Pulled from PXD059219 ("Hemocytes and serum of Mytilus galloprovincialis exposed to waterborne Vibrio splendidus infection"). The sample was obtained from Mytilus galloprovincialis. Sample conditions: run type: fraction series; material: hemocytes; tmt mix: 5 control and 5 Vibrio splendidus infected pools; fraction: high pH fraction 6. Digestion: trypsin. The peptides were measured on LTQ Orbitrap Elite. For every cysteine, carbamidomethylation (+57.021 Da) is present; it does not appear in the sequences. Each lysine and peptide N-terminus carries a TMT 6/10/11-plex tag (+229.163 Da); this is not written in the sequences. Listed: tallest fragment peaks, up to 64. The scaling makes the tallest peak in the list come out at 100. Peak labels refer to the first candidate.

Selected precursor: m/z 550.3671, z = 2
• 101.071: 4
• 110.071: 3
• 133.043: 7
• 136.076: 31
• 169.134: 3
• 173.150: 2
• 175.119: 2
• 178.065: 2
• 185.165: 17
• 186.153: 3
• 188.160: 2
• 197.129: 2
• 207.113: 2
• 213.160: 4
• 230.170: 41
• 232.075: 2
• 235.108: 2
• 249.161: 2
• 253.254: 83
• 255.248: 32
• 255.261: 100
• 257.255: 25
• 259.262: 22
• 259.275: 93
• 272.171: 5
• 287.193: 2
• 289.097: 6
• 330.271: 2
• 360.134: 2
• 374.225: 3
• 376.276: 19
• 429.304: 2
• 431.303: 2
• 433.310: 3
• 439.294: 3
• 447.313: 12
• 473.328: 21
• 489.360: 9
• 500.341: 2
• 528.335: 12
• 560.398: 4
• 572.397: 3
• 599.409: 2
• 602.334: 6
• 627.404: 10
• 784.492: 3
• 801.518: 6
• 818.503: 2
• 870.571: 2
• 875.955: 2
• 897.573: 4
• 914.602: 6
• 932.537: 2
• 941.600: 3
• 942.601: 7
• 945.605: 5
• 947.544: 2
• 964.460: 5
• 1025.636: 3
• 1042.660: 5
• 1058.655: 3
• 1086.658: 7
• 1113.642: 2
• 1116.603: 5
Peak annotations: y1 (376.276), y2 (473.328), y3 (572.397), b1 (287.193), b4 (528.335), b5 (627.404), a4 (500.341), a5 (599.409), intact tag (230.170)
First choice: GAGLVPK - 90%
Elemental formula: C45[13C]8H92N10[15N]2O12
Backbone bonds with an ion: 4 of 6
Source protein: Coronin (MGAL_10B069453, A0A8B6CM73)
Residues: 318-324
Organism: Mytilus galloprovincialis
Observed mass: 1098.720 Da